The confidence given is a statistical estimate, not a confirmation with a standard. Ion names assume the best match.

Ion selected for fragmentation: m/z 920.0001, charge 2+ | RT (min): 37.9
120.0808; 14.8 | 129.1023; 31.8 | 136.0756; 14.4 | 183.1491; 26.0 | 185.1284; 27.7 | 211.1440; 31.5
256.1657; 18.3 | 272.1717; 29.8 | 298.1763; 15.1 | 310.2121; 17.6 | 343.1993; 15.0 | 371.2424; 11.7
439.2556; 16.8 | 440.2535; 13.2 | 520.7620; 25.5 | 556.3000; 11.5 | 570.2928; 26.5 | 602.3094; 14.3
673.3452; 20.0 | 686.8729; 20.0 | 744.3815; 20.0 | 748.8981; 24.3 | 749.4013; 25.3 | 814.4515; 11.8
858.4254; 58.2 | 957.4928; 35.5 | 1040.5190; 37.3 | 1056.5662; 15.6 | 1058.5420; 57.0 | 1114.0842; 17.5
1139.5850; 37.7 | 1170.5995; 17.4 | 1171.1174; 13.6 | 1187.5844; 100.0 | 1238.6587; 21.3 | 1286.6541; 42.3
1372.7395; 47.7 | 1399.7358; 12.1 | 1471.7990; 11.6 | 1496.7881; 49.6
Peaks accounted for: 272.1717 -> y2+, 371.2424 -> y3+, 602.3094 -> y5+, 673.3452 -> y6+, 744.3815 -> y7+, 858.4254 -> y8+, 957.4928 -> y9+, 1058.5420 -> y10+, 1187.5844 -> y11+, 1286.6541 -> y12+, 1399.7358 -> y13+, 1496.7881 -> y14+, 748.8981 -> y14++, 185.1284 -> b2+, 256.1657 -> b3+, 343.1993 -> b4+, 440.2535 -> b5+, 183.1491 -> int(PL-CO), 211.1440 -> int(PL), 298.1763 -> int(SPL), 310.2121 -> int(PLV), 439.2556 -> int(PLVE), 749.4013 -> y14++ isotope
Putative peptide: LAASPLVETVNAACQVPR (fairly confident, 90%)
PTMs: none
Theoretical neutral mass: 1837.9720 Da
Error: +7.4 ppm
Backbone bonds with an ion: 14 of 17
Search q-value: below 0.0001
Protein match: FtsX-like permease family protein (Amuc_0334, B2UMW7)
Order not shown by the fragments: L1-A2, C14-Q15, P17-R18

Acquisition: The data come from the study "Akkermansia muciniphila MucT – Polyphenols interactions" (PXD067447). The sample was obtained from Akkermansia muciniphila ATCC BAA-835. Conditions of this sample: strain: MucT (ATCC BAA-835); material: cells; medium: basal medium; treatment: vehicle control; time: 21 h. Digestion of the proteins employed trypsin. Fragmentation was carried out by HCD, with Orbitrap Exploris 480 as the instrument.